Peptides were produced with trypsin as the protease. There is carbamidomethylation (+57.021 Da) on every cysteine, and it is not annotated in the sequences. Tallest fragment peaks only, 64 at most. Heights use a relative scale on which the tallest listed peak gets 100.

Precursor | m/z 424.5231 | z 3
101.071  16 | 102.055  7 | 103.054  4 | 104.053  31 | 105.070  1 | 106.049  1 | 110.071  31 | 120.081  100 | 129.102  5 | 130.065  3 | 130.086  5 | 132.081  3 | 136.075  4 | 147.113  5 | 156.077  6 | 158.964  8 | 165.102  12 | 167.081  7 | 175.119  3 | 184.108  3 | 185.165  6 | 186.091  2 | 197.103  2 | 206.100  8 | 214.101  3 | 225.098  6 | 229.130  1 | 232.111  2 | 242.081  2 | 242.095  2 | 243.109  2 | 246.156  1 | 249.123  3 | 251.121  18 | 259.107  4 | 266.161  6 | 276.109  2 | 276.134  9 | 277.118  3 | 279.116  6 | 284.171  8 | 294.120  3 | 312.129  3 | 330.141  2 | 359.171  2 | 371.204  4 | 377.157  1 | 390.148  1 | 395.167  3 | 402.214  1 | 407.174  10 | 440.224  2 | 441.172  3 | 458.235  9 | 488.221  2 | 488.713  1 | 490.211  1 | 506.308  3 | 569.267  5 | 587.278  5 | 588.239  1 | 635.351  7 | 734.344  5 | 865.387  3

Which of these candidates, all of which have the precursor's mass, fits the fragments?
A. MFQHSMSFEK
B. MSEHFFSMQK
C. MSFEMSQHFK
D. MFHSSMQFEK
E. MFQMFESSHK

E, MFQMFESSHK.

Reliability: 99%
Peaks accounted for:
ion	m/z
F immonium	120.08
H immonium	110.07
M immonium	104.05
a2	251.12
Q immonium	101.07
b3	407.17
y4	458.24
internal FQ	276.13
y2	284.17
E immonium	102.06
internal SH	225.10
b2	279.12
y2-H2O	266.16
y1	147.11
y5	587.28
y6	734.34
y1-H2O	129.10
y1-NH3	130.09
y5-H2O	569.27
y3	371.20
internal FE-H2O	259.11
y7	865.39
internal FE	277.12
internal ESSH	441.17
internal SSH	312.13
internal SSH-H2O	294.12
internal FE-CO	249.12
y4-H2O	440.22
internal SH-CO	197.10
y8-H2O++	488.22
y8-NH3++	488.71
b3-NH3	390.15